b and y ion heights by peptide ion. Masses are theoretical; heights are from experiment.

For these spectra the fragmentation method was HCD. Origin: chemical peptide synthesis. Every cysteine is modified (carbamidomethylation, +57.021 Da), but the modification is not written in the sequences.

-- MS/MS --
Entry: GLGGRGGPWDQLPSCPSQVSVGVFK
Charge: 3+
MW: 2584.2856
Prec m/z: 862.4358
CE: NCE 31
│ m/e │ Relative intensity │ ion │
│ 147.1128 │ 20 │ y1 │
│ 171.1128 │ 20 │ b2 │
│ 197.1284 │ 6 │ y3^2 │
│ 294.1812 │ 27 │ y2 │
│ 419.7196 │ 13 │ b9^2 │
│ 441.2568 │ 7 │ b5 │
│ 450.2711 │ 22 │ y4 │
│ 477.2330 │ 26 │ b10^2 │
│ 524.2953 │ 16 │ y10^2 │
│ 541.2623 │ 53 │ b11^2 │
│ 555.2997 │ 10 │ b7 │
│ 597.8044 │ 17 │ b12^2 │
│ 604.3106 │ 27 │ y11^2 │
│ 636.3715 │ 32 │ y6 │
│ 696.3530 │ 67 │ y13^2 │
│ 735.4399 │ 15 │ y7 │
│ 752.8951 │ 13 │ y14^2 │
│ 838.4318 │ 24 │ b9 │
│ 950.5306 │ 11 │ y9 │
│ 953.4588 │ 44 │ b10 │
│ 1047.5834 │ 82 │ y10 │
│ 1081.5173 │ 63 │ b11 │
│ 1194.6014 │ 75 │ b12 │
│ 1207.6140 │ 19 │ y11 │
│ 1294.6460 │ 18 │ y12 │
│ 1391.6987 │ 100 │ y13 │

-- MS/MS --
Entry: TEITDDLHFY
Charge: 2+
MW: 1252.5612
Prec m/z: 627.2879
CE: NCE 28
│ m/e │ Relative intensity │ ion │
│ 182.0812 │ 1 │ y1 │
│ 231.0975 │ 100 │ b2 │
│ 329.1496 │ 3 │ y2 │
│ 344.1816 │ 11 │ b3 │
│ 445.2293 │ 3 │ b4 │
│ 455.7007 │ 2 │ y7^2 │
│ 463.2167 │ 1 │ b8^2 │
│ 466.2085 │ 14 │ y3 │
│ 512.2427 │ 5 │ y8^2 │
│ 536.7509 │ 1 │ b9^2 │
│ 560.2562 │ 1 │ b5 │
│ 576.7640 │ 1 │ y9^2 │
│ 579.2925 │ 7 │ y4 │
│ 675.2832 │ 1 │ b6 │
│ 694.3195 │ 6 │ y5 │
│ 788.3672 │ 1 │ b7 │
│ 809.3464 │ 19 │ y6 │
│ 910.3941 │ 65 │ y7 │
│ 925.4261 │ 2 │ b8 │
│ 1023.4782 │ 65 │ y8 │
│ 1072.4945 │ 1 │ b9 │
│ 1152.5208 │ 2 │ y9 │

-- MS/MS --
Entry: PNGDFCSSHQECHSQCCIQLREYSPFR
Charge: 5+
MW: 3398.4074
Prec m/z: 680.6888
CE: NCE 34
│ m/e │ Relative intensity │ ion │
│ 175.1190 │ 82 │ y1 │
│ 212.1030 │ 54 │ b2 │
│ 269.1244 │ 7 │ b3 │
│ 384.1514 │ 20 │ b4 │
│ 419.2401 │ 11 │ y3 │
│ 501.6903 │ 6 │ b9^2 │
│ 506.2722 │ 9 │ y4 │
│ 534.2853 │ 9 │ y8^2 │
│ 598.3146 │ 28 │ y9^2 │
│ 654.8566 │ 17 │ y10^2 │
│ 660.9771 │ 14 │ y15^3 │
│ 669.3355 │ 22 │ y5 │
│ 714.3206 │ 31 │ y16^3 │
│ 734.8719 │ 35 │ y11^2 │
│ 814.8872 │ 82 │ y12^2 │
│ 845.7073 │ 30 │ y19^3 │
│ 878.9165 │ 54 │ y13^2 │
│ 903.7287 │ 27 │ y21^3 │
│ 922.4326 │ 100 │ y14^2 │
│ 957.0722 │ 20 │ y22^3 │
│ 990.9620 │ 18 │ y15^2 │
│ 1006.0950 │ 10 │ y23^3 │
│ 1070.9773 │ 17 │ y16^2 │
│ 1135.4987 │ 18 │ y17^2 │
│ 1199.5280 │ 15 │ y18^2 │
│ 1268.0574 │ 13 │ y19^2 │

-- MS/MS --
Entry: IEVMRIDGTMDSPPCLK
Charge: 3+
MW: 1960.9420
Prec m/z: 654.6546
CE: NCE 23
│ m/e │ Relative intensity │ ion │
│ 147.1128 │ 18 │ y1 │
│ 243.1339 │ 59 │ b2 │
│ 307.6702 │ 14 │ y5^2 │
│ 342.2024 │ 9 │ b3 │
│ 351.1862 │ 6 │ y6^2 │
│ 429.2311 │ 5 │ b7^2 │
│ 474.2199 │ 6 │ y8^2 │
│ 508.2657 │ 8 │ b9^2 │
│ 517.2803 │ 8 │ y4 │
│ 614.3331 │ 47 │ y5 │
│ 631.2994 │ 19 │ b11^2 │
│ 674.8154 │ 10 │ b12^2 │
│ 701.3651 │ 33 │ y6 │
│ 745.3605 │ 13 │ y13^2 │
│ 816.3920 │ 44 │ y7 │
│ 860.4150 │ 100 │ y15^2 │
│ 924.9363 │ 25 │ y16^2 │
│ 947.4325 │ 9 │ y8 │
│ 1015.5241 │ 17 │ b9 │

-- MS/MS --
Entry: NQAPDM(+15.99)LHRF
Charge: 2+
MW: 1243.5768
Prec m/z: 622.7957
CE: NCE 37
│ m/e │ Relative intensity │ ion │
│ 166.0863 │ 5 │ y1 │
│ 243.1088 │ 100 │ b2 │
│ 314.1459 │ 38 │ b3 │
│ 322.1874 │ 16 │ y2 │
│ 360.1865 │ 2 │ y5^2 │
│ 417.7000 │ 2 │ y6^2 │
│ 459.2463 │ 18 │ y3 │
│ 466.2263 │ 21 │ y7^2 │
│ 501.7449 │ 4 │ y8^2 │
│ 572.3303 │ 12 │ y4 │
│ 719.3657 │ 14 │ y5 │
│ 834.3927 │ 9 │ y6 │
│ 931.4454 │ 49 │ y7 │
│ 1002.4825 │ 16 │ y8 │

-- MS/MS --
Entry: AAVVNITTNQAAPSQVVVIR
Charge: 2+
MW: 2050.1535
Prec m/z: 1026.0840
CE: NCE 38
│ m/e │ Relative intensity │ ion │
│ 143.0815 │ 12 │ b2 │
│ 175.1190 │ 36 │ y1 │
│ 242.1499 │ 52 │ b3 │
│ 288.2030 │ 13 │ y2 │
│ 341.2183 │ 11 │ b4 │
│ 387.2714 │ 17 │ y3 │
│ 455.2613 │ 13 │ b5 │
│ 486.3398 │ 11 │ y4 │
│ 568.3453 │ 10 │ b6 │
│ 585.4083 │ 9 │ y5 │
│ 897.5516 │ 100 │ y8 │
│ 968.5887 │ 58 │ y9 │
│ 1039.6259 │ 52 │ y10 │
│ 1167.6844 │ 21 │ y11 │
│ 1281.7274 │ 26 │ y12 │
│ 1382.7750 │ 30 │ y13 │
│ 1466.7598 │ 5 │ b15 │
│ 1483.8228 │ 39 │ y14 │

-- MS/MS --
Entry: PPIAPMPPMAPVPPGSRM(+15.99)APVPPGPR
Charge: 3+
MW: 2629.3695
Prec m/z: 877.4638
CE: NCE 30
│ m/e │ Relative intensity │ ion │
│ 175.1190 │ 6 │ y1 │
│ 195.1128 │ 9 │ b2 │
│ 308.1969 │ 32 │ b3 │
│ 379.2340 │ 100 │ b4 │
│ 476.2867 │ 7 │ b5 │
│ 523.2987 │ 6 │ y5 │
│ 607.3272 │ 27 │ b6 │
│ 716.3799 │ 7 │ y14^2 │
│ 814.4405 │ 9 │ y16^2 │
│ 847.4495 │ 7 │ b17^2 │
│ 849.9590 │ 2 │ y17^2 │
│ 964.0057 │ 9 │ y19^2 │
│ 1003.5104 │ 8 │ b10 │
│ 1005.0121 │ 3 │ b20^2 │
│ 1012.5320 │ 46 │ y20^2 │
│ 1078.0522 │ 7 │ y21^2 │
│ 1126.5787 │ 52 │ y22^2 │
│ 1162.0973 │ 15 │ y23^2 │
│ 1199.6316 │ 6 │ b12 │
│ 1218.6393 │ 5 │ y24^2 │

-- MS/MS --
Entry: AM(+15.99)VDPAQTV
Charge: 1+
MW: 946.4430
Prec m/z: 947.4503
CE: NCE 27
│ m/e │ Relative intensity │ ion │
│ 118.0863 │ 1 │ y1 │
│ 219.0798 │ 11 │ b2 │
│ 318.1482 │ 4 │ b3 │
│ 347.1925 │ 7 │ y3 │
│ 433.1751 │ 22 │ b4 │
│ 515.2824 │ 100 │ y5 │
│ 530.2279 │ 5 │ b5 │
│ 601.2650 │ 38 │ b6 │
│ 630.3093 │ 14 │ y6 │
│ 729.3236 │ 50 │ b7 │
│ 830.3713 │ 30 │ b8 │

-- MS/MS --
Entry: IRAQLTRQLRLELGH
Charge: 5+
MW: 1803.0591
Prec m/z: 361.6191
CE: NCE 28
│ m/e │ Relative intensity │ ion │
│ 135.5999 │ 3 │ b2^2 │
│ 156.0768 │ 88 │ y1 │
│ 171.1184 │ 1 │ b3^2 │
│ 213.0982 │ 12 │ y2 │
│ 235.1477 │ 1 │ b4^2 │
│ 270.1924 │ 14 │ b2 │
│ 326.1823 │ 6 │ y3 │
│ 341.2296 │ 6 │ b3 │
│ 362.7086 │ 2 │ y6^2 │
│ 374.5561 │ 4 │ y9^3 │
│ 408.2387 │ 52 │ y10^3 │
│ 419.2507 │ 100 │ y7^2 │
│ 445.9334 │ 54 │ y11^3 │
│ 455.2249 │ 3 │ y4 │
│ 469.2881 │ 15 │ b4 │
│ 483.2800 │ 43 │ y8^2 │
│ 484.2934 │ 8 │ b8^2 │
│ 488.6196 │ 8 │ y12^3 │
│ 493.6353 │ 6 │ b12^3 │
│ 512.2986 │ 12 │ y13^3 │
│ 561.3306 │ 4 │ y9^2 │
│ 568.3090 │ 4 │ y5 │
│ 668.3964 │ 1 │ y11^2 │
│ 724.4100 │ 2 │ y6 │

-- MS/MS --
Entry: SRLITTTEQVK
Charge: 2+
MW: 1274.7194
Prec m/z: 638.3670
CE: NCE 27
│ m/e │ Relative intensity │ ion │
│ 147.1128 │ 57 │ y1 │
│ 244.1404 │ 5 │ b2 │
│ 246.1812 │ 43 │ y2 │
│ 374.2398 │ 21 │ y3 │
│ 451.7507 │ 18 │ b8^2 │
│ 460.2584 │ 7 │ y8^2 │
│ 470.3085 │ 22 │ b4 │
│ 503.2824 │ 5 │ y4 │
│ 515.7800 │ 26 │ b9^2 │
│ 565.3142 │ 17 │ b10^2 │
│ 604.3301 │ 6 │ y5 │
│ 672.4039 │ 21 │ b6 │
│ 773.4516 │ 22 │ b7 │
│ 806.4254 │ 10 │ y7 │
│ 902.4942 │ 60 │ b8 │
│ 919.5095 │ 8 │ y8 │
│ 1030.5527 │ 100 │ b9 │
│ 1032.5935 │ 26 │ y9 │
│ 1129.6212 │ 80 │ b10 │